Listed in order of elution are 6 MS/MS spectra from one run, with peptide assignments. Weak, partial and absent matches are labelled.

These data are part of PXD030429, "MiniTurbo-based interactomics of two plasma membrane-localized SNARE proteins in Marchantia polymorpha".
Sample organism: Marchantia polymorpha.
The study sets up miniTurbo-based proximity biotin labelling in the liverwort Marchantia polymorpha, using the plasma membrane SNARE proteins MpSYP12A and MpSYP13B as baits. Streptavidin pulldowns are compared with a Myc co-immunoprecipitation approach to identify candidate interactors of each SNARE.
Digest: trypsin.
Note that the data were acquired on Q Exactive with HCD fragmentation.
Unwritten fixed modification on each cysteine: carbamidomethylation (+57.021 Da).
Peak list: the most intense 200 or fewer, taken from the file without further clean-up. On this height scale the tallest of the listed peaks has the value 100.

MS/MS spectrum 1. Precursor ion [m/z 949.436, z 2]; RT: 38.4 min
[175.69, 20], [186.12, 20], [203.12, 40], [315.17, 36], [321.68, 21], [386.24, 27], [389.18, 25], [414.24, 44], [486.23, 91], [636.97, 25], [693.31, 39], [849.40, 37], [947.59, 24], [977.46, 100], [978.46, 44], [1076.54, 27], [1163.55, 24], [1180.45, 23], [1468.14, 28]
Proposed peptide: MVGESTESVGAGVGGGSSSNK selected as M+1 [90%]
Matched intensity: 50% | Backbone bonds with an ion: 5 of 20
Identified fragments: 203.12 = a2, 315.17 = internal SVGA, 693.31 = y8, 849.40 = y10, 977.46 = y12, 978.46 = y12 isotope, 1076.54 = y13, 1163.55 = y14

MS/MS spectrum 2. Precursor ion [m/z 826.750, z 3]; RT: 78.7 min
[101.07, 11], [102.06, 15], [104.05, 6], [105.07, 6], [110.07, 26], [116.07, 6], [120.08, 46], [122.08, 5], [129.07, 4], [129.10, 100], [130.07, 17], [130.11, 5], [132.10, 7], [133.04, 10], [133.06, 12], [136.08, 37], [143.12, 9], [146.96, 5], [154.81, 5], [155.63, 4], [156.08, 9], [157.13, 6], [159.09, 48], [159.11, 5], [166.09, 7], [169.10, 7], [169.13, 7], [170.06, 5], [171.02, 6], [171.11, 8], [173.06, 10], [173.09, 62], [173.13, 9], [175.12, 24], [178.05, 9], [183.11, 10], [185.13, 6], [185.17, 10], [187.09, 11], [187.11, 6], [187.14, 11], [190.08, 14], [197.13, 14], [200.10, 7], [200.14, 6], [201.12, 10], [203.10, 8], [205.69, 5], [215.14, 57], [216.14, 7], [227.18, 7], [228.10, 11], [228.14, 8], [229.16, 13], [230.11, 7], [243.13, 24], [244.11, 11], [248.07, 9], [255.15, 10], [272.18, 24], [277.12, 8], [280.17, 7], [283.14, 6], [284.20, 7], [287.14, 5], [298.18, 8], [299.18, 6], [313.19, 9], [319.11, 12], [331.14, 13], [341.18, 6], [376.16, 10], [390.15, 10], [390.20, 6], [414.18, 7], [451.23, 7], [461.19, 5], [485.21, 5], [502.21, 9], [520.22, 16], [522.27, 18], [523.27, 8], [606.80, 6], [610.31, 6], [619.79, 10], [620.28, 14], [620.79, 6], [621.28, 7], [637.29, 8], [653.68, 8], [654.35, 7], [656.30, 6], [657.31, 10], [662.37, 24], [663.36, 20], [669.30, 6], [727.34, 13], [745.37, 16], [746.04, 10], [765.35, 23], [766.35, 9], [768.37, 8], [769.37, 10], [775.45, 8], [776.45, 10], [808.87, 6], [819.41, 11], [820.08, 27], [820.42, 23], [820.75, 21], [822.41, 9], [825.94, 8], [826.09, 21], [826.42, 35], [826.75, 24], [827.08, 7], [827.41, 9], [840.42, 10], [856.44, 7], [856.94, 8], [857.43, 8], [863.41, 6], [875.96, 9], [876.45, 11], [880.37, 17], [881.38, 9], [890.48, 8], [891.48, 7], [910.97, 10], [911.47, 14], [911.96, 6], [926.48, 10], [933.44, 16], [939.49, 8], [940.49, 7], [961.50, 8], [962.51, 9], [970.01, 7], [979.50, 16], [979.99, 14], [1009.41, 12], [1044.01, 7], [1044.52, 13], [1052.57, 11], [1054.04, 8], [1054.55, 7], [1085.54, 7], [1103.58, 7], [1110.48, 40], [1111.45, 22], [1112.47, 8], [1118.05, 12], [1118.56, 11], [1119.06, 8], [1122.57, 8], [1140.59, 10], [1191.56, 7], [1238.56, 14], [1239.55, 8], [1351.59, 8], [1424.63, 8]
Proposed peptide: EIFEHAIVLSVKTEDQDAFER selected as M+2 [99%]
Matched intensity: 40% | Backbone bonds with an ion: 17 of 20
Identified fragments: 101.07 = immonium Q, 102.06 = a1, 110.07 = immonium H, 120.08 = immonium F, 175.12 = y1, 215.14 = a2, 216.14 = a2 isotope, 243.13 = b2, 287.14 = y2-NH3, 390.20 = b3, 414.18 = internal FEH, 451.23 = y3, 485.21 = internal FEHA, 522.27 = y4, 523.27 = y4 isotope, 619.79 = y10 2+, 620.28 = y10 2+ isotope, 620.79 = y10 2+ 2nd isotope, 621.28 = y10 2+ 3rd isotope, 637.29 = y5, 656.30 = b5, 657.31 = b5 isotope, 727.34 = b6, 745.37 = y19 3+, 765.35 = y6, 766.35 = y6 isotope, 769.37 = y13 2+, 820.08 = precursor-H2O 3+, 820.42 = precursor-H2O 3+ isotope, 820.75 = precursor-H2O 3+ 2nd isotope, 822.41 = b7-H2O, 826.09 = precursor 3+, 826.42 = precursor 3+ isotope, 826.75 = precursor 3+ 2nd isotope, 827.08 = precursor 3+ 3rd isotope, 840.42 = b7, 856.44 = b15 2+, 856.94 = b15 2+ isotope, 880.37 = y7, 881.38 = y7 isotope, 910.97 = y16 2+, 911.47 = b16-H2O 2+, 911.96 = b16-NH3 2+, 939.49 = b8, 940.49 = b8 isotope, 979.50 = y17 2+, 979.99 = y17 2+ isotope, 1009.41 = y8, 1044.01 = y18 2+, 1052.57 = b9, 1110.48 = y9, 1238.56 = y10

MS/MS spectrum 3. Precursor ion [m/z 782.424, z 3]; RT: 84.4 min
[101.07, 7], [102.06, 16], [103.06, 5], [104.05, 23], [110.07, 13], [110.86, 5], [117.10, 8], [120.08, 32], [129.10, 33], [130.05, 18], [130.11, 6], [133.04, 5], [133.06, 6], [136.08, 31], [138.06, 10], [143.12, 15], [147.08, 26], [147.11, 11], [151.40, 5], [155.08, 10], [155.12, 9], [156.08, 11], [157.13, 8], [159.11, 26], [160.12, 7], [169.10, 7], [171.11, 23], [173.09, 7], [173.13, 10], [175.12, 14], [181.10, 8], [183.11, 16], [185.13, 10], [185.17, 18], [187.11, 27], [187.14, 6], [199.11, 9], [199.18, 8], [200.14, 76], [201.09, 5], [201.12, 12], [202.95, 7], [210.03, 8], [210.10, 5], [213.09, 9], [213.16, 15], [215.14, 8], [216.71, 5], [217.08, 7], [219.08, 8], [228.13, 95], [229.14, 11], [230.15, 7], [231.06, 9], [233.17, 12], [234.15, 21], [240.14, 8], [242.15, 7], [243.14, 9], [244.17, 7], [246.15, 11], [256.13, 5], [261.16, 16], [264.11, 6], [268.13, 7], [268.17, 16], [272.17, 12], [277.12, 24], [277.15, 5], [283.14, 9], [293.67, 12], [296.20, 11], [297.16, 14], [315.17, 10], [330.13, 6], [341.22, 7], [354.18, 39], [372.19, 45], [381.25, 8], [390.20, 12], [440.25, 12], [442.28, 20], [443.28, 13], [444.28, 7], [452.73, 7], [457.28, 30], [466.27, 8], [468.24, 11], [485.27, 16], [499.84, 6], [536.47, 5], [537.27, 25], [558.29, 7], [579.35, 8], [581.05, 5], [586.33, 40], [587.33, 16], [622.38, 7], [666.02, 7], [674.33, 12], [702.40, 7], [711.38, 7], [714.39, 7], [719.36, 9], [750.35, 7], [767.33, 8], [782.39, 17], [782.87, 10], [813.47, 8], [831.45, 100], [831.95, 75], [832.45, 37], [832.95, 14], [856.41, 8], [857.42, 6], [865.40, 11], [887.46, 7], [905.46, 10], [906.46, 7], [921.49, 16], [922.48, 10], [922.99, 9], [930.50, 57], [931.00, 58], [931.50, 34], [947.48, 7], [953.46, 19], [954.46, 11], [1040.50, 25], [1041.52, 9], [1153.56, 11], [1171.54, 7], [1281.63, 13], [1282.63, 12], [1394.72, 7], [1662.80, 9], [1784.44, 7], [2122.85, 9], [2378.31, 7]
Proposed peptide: NLSGIPTPGLIQLSPHGLEADSK selected as M+1 [99%]
Matched intensity: 48% | Backbone bonds with an ion: 14 of 22
Identified fragments: 101.07 = immonium Q, 102.06 = immonium E, 110.07 = immonium H, 129.10 = y1-H2O, 130.11 = y1-H2O isotope, 147.11 = y1, 200.14 = a2, 228.13 = b2, 229.14 = b2 isotope, 234.15 = y2, 256.13 = internal TPG, 268.17 = internal GIP, 297.16 = b3-H2O, 315.17 = b3, 354.18 = b4-H2O, 372.19 = b4, 457.28 = a5, 466.27 = internal PTPGL, 468.24 = b5-NH3, 485.27 = b5, 579.35 = internal PTPGLI, 719.36 = y7, 813.47 = b16 2+, 831.45 = y16 2+, 831.95 = y16 2+ isotope, 832.45 = y16 2+ 2nd isotope, 832.95 = y16 2+ 3rd isotope, 856.41 = y8, 921.49 = y18-H2O 2+, 930.50 = y18 2+, 931.00 = y18 2+ isotope, 931.50 = y18 2+ 2nd isotope, 953.46 = y9, 954.46 = y9 isotope, 1040.50 = y10, 1153.56 = y11, 1281.63 = y12, 1282.63 = y12 isotope, 1394.72 = y13

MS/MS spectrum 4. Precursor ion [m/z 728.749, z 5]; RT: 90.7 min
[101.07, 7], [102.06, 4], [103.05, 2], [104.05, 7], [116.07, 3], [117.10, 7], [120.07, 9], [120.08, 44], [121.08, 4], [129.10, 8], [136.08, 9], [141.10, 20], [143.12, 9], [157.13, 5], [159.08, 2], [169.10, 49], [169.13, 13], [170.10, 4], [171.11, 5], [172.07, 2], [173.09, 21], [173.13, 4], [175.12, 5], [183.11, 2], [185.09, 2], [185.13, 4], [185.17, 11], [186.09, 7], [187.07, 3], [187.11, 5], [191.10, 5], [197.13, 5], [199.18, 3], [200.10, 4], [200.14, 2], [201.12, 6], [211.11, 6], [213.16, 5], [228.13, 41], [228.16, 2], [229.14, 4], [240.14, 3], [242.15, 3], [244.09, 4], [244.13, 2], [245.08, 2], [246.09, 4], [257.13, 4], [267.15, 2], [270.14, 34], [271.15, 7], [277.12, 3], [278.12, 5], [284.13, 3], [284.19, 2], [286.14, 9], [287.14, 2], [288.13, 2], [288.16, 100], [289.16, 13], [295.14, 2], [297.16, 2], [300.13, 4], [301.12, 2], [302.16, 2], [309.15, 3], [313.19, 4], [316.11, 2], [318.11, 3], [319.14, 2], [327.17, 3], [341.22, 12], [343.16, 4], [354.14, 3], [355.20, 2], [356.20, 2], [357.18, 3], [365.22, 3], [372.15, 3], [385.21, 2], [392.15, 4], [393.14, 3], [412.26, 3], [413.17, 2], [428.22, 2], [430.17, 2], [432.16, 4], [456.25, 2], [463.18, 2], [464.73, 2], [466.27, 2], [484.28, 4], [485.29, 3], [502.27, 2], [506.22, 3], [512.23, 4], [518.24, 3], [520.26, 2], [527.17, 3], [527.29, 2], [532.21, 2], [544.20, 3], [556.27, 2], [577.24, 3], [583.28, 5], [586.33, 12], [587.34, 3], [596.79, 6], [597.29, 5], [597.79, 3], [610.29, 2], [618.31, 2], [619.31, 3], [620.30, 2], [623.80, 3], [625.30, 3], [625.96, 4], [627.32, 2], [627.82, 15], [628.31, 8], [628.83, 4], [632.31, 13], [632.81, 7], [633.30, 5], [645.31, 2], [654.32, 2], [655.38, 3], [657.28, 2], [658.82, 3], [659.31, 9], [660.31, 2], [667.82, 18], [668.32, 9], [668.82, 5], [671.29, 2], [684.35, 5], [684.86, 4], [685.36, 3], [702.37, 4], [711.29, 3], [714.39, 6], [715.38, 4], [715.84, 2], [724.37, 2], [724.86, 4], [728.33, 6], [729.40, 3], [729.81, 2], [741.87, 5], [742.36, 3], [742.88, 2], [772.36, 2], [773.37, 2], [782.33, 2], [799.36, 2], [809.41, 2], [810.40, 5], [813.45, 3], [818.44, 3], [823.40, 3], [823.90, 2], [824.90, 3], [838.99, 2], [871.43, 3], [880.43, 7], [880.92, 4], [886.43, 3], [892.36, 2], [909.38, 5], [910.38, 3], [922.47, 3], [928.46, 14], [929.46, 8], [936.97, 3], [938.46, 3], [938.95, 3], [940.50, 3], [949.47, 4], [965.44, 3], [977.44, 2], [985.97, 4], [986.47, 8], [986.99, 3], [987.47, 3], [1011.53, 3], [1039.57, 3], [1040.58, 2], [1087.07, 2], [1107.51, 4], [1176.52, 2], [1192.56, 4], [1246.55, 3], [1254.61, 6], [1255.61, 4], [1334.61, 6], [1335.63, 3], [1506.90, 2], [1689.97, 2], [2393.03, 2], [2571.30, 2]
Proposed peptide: VQLADKYMNEAALGDANADAIAQGNFFEDAPVPAT selected as M+2 [65%] or VQLADKYMNEAALGDANADAIAQGN[Deamidated]FFEDAPVPAT selected as M+1 [15%] or VQLADKYMNEAALGDAN[Deamidated]ADAIAQGNFFEDAPVPAT selected as M+1 [5%] or none of these [15%]
Identified fragments (best match): 101.07 = immonium Q, 102.06 = y1-H2O, 104.05 = immonium M, 120.07 = y1, 120.08 = immonium F, 121.08 = immonium F isotope, 136.08 = immonium Y, 141.10 = internal AP-CO, 143.12 = internal LG-CO, 157.13 = internal LA-CO, 159.08 = internal AD-CO, 169.10 = internal AP, 169.13 = internal PV-CO, 170.10 = internal AP isotope, 171.11 = internal LG, 172.07 = internal GN, 173.09 = y2-H2O, 185.13 = internal LA, 186.09 = internal AN, 187.07 = internal AD, 191.10 = y2, 197.13 = internal PV, 200.10 = internal AQ, 200.14 = a2, 211.11 = b2-NH3, 228.13 = b2, 229.14 = b2 isotope, 242.15 = internal QL, 244.09 = internal NE, 244.13 = internal DK, 245.08 = internal ED, 246.09 = internal MN, 257.13 = internal ANA, 267.15 = internal FF-CO, 270.14 = y3-H2O, 271.15 = y3-H2O isotope, 277.12 = internal FE, 284.13 = internal DAP, 286.14 = internal LGD, 287.14 = internal LGD isotope, 288.16 = y3, 289.16 = y3 isotope, 295.14 = internal FF, 300.13 = internal QGN, 301.12 = internal DAN, 313.19 = internal QLA, 316.11 = internal EDA, 319.14 = internal GNF, 341.22 = b3, 357.18 = internal ALGD, 365.22 = internal APVP, 372.15 = internal DANA, 385.21 = internal EAAL, 392.15 = internal FED, 412.26 = b4, 413.17 = internal EDAP, 428.22 = internal QLAD, 463.18 = internal FEDA, 466.27 = y5-H2O, 484.28 = y5, 485.29 = y5 isotope, 527.29 = b5, 596.79 = b10 2+, 597.29 = b10 2+ isotope, 597.79 = b10 2+ 2nd isotope, 623.80 = b11-NH3 2+, 632.31 = b11 2+, 632.81 = b11 2+ isotope, 633.30 = b11 2+ 2nd isotope, 655.38 = b6, 658.82 = b12-H2O 2+, 659.31 = b12-NH3 2+, 667.82 = b12 2+, 668.32 = b12 2+ isotope, 668.82 = b12 2+ 2nd isotope, 724.37 = b13 2+, 724.86 = b13 2+ isotope, 810.40 = b15 2+, 818.44 = b7

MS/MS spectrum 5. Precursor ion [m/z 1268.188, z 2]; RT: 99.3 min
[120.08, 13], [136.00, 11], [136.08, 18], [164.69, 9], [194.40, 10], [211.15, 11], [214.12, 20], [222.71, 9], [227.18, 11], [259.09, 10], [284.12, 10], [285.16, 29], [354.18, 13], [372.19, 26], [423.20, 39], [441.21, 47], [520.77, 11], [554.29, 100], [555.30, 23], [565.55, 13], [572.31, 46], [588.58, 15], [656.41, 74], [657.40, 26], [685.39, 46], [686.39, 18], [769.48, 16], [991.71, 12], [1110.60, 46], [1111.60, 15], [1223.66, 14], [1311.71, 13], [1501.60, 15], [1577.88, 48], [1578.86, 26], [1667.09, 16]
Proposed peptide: [Carbamyl]-AVASSLLDSAPVASLPEDIPLDALK [40%] or none of these [60%]
Identified fragments: 211.15 = internal LP, 214.12 = b2, 285.16 = b3, 354.18 = b4-H2O, 372.19 = b4, 441.21 = b5-H2O, 554.29 = b6-H2O, 555.30 = b6-H2O isotope, 572.31 = b6, 656.41 = y6, 685.39 = b7, 686.39 = b7 isotope, 769.48 = y7, 1110.60 = y10, 1223.66 = y11, 1577.88 = y15

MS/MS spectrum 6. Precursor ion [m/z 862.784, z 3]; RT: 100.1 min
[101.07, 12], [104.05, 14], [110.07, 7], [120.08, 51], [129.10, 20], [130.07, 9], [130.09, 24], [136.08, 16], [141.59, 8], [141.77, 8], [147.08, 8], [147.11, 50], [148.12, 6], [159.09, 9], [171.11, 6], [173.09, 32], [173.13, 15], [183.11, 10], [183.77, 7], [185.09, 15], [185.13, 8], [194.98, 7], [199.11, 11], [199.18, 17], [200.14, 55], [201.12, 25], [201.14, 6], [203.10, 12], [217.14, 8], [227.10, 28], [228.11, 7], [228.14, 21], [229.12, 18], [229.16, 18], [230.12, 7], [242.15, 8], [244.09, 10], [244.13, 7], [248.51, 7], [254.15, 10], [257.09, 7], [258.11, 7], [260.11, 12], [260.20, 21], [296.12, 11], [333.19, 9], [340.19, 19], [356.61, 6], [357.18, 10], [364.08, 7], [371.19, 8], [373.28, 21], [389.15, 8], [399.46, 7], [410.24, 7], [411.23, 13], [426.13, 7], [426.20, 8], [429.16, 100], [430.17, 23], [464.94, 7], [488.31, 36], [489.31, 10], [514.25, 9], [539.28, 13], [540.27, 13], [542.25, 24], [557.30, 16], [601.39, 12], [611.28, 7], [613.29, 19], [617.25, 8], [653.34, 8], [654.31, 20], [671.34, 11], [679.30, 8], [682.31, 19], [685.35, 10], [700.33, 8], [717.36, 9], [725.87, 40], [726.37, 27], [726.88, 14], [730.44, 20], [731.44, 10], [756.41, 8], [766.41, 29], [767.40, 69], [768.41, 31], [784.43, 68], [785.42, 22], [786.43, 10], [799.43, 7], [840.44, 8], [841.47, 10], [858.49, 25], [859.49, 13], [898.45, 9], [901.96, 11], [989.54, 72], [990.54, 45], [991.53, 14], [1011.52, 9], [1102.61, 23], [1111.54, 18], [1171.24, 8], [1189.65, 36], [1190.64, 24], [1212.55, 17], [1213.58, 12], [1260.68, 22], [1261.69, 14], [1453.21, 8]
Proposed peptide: QVSLENIPSEDLASIMQEIDLLK selected as M+1 [99%]
Matched intensity: 65% | Backbone bonds with an ion: 16 of 22
Identified fragments: 101.07 = a1, 104.05 = immonium M, 129.10 = y1-H2O, 130.09 = y1-NH3, 147.11 = y1, 148.12 = y1 isotope, 173.13 = internal SL-CO, 183.11 = internal SL-H2O, 185.09 = internal PS, 185.13 = internal LA, 200.14 = a2, 201.12 = internal SL, 201.14 = a2 isotope, 228.14 = b2, 229.12 = internal DL, 244.09 = internal EN, 258.11 = internal QE, 260.11 = internal MQ, 260.20 = y2, 357.18 = internal LEN, 371.19 = internal QEI, 373.28 = y3, 389.15 = internal MQE, 410.24 = b4-H2O, 411.23 = b4-NH3, 429.16 = internal PSED, 430.17 = internal PSED isotope, 488.31 = y4, 489.31 = y4 isotope, 539.28 = b5-H2O, 540.27 = b5-NH3, 542.25 = internal PSEDL, 557.30 = b5, 601.39 = y5, 613.29 = internal PSEDLA, 653.34 = b6-H2O, 654.31 = b6-NH3, 671.34 = b6, 730.44 = y6, 731.44 = y6 isotope, 766.41 = b7-H2O, 767.40 = b7-NH3, 768.41 = b7-NH3 isotope, 784.43 = b7, 785.42 = b7 isotope, 786.43 = b7 2nd isotope, 841.47 = y7-NH3, 858.49 = y7, 859.49 = y7 isotope, 989.54 = y8, 990.54 = y8 isotope, 1102.61 = y9, 1189.65 = y10, 1212.55 = b11, 1260.68 = y11, 1261.69 = y11 isotope